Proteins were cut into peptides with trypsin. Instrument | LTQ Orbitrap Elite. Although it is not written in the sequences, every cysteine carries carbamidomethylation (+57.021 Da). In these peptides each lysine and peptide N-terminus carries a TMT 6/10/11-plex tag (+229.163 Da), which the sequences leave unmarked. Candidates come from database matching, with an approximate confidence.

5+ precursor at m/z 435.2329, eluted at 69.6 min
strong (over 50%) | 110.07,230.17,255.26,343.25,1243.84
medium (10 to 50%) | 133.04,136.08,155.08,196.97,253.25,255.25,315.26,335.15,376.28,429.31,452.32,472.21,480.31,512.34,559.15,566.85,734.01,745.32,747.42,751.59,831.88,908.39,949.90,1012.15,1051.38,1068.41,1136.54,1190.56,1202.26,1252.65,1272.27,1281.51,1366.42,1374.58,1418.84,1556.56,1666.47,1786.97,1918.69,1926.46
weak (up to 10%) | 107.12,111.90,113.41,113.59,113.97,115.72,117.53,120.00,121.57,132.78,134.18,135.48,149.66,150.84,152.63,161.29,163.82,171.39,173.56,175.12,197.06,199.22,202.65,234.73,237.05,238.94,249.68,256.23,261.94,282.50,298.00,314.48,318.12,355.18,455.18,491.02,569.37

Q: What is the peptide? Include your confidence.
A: LHPGKICYCLHCR [very high, 99%]

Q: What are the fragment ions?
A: Imm-H = 110.07, whole tag = 230.17, b1 = 343.25, Imm-Y = 136.08, b2 = 480.31, a1 = 315.26, a2 = 452.32, y2 = 335.15, y7 = 1068.41, y5 = 745.32, Imm-C(cam) = 133.04, y6 = 908.39, y3 = 472.21, internal-PGK = 512.34, y3-NH3 = 455.18, y2-NH3 = 318.12, y1 = 175.12